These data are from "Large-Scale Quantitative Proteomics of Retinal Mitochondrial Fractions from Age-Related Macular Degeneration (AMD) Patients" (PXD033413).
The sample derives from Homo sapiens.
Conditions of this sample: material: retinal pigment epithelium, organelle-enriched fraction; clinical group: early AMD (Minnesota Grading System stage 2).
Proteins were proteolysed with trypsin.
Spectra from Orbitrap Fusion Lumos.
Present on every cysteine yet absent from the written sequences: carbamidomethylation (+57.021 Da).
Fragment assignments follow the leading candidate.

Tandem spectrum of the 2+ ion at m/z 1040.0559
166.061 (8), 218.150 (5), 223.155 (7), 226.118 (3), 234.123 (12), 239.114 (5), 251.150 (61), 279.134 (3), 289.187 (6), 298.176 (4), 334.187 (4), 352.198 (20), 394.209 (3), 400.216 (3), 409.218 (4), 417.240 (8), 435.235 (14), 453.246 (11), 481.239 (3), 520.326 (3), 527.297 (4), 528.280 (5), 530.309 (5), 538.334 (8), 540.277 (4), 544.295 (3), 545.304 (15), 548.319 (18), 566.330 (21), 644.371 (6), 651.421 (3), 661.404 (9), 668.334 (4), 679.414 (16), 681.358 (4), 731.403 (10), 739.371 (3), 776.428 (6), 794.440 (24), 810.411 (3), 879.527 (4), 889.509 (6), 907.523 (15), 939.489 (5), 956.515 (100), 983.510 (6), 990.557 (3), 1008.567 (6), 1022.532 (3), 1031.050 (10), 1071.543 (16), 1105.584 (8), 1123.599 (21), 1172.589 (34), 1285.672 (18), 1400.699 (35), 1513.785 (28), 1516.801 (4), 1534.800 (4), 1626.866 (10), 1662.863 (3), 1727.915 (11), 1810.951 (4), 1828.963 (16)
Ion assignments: 218.150 y2 +AK; 289.187 y3 +A; 417.240 y4 +Q; 545.304 y5 +Q; 644.371 y6 +V; 731.403 y7 +S; 956.515 y9 +PQ; 1071.543 y10 +D; 1172.589 y11 +T; 1285.672 y12 +I; 1400.699 y13 +D; 1513.785 y14 +L; 1626.866 y15 +L; 1727.915 y16 +T; 1828.963 y17 +T; 983.510 y18++ +H; 251.150 b2 +LH; 352.198 b3 +T; 453.246 b4 +T; 566.330 b5 +L; 679.414 b6 +L; 794.440 b7 +D; 907.523 b8 +I; 1008.567 b9 +T; 1123.599 b10 +D; 1534.800 b14; 1662.863 b15 +Q; 400.216 y4-NH3; 528.280 y5-NH3; 939.489 y9-NH3; 1810.951 y17-H2O; 334.187 b3-H2O; 435.235 b4-H2O; 548.319 b5-H2O; 661.404 b6-H2O; 776.428 b7-H2O; 889.509 b8-H2O; 990.557 b9-H2O; 1105.584 b10-H2O; 1516.801 b14-H2O; 223.155 a2; 538.334 a5; 651.421 a6; 879.527 a8; 1031.050 precursor-H2O++; 226.118 internal PQ; 239.114 internal HT; 540.277 internal PQSVQ; 668.334 internal PQSVQQ
Top candidate: LHTTLLDITDPQSVQQAAK - confident, 99%
Formula: C90H151N25O31 | Theoretical neutral mass: 2078.1008 Da | Error: -1.7 ppm | Matched intensity: 91% | Bond coverage: 16 of 18 | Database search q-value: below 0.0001 | Source protein: Retinol dehydrogenase 5 (RDH5, Q92781) | Taxon: Homo sapiens | Residues the ladder does not order: P11-Q12, A18-K19